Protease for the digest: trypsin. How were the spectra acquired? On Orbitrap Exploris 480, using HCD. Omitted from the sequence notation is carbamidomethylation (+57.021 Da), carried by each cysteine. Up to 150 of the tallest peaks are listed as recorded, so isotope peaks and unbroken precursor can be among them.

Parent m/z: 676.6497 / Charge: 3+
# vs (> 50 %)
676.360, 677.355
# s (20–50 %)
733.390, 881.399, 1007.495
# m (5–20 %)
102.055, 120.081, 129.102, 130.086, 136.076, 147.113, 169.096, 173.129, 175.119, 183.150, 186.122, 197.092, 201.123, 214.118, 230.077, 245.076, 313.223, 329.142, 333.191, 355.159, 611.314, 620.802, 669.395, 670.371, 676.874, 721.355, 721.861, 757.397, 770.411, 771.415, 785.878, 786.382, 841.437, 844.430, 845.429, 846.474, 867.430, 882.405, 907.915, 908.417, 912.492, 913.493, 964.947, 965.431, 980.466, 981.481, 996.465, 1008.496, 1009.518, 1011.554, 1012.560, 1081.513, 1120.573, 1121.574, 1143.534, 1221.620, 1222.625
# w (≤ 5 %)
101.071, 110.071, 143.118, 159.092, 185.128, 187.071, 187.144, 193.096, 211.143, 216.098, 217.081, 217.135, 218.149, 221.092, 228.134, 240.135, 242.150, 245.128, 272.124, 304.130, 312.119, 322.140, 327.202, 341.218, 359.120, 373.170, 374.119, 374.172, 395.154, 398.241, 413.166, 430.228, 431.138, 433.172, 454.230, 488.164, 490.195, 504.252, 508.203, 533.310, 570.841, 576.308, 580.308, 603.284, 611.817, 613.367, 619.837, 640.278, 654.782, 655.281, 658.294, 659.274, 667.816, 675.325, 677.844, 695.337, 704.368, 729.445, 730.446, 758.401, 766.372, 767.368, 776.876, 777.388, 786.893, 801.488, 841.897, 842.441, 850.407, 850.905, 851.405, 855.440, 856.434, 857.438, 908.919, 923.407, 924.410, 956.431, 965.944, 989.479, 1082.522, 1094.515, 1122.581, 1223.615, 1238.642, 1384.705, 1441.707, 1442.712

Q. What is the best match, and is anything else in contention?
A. VNDEEGYTLYSSHTVWK - secure, 99%

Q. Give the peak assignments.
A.
102.06	immonium E
110.07	immonium H
129.10	y1-H2O
130.09	y1-NH3
136.08	immonium Y
147.11	y1
159.09	immonium W
186.12	a2
197.09	b2-NH3
214.12	b2
304.13	int. GYT-H2O
312.12	b3-NH3
322.14	int. GYT
329.14	b3
333.19	y2
359.12	int. NDE
374.12	int. DEE
431.14	int. DEEG
488.16	int. NDEE
504.25	y8^2+
533.31	y4
611.31	y10^2+
611.82	y10^2+ M+1
670.37	y5
721.36	y12^2+
721.86	y12^2+ M+1
757.40	y6
758.40	y6 M+1
776.88	y13-H2O^2+
785.88	y13^2+
786.38	y13^2+ M+1
841.90	y14-NH3^2+
844.43	y7
845.43	y7 M+1
850.41	y14^2+
850.91	y14^2+ M+1
851.41	y14^2+ M+2
907.92	y15^2+
908.42	y15^2+ M+1
908.92	y15^2+ M+2
956.43	y16-NH3^2+
964.95	y16^2+
989.48	y8-H2O
1007.50	y8
1008.50	y8 M+1
1120.57	y9
1121.57	y9 M+1
1122.58	y9 M+2
1221.62	y10
1222.63	y10 M+1
1384.71	y11
1441.71	y12
1442.71	y12 M+1

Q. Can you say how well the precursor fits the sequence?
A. Calc. m/z 676.6497, error 0.0 ppm.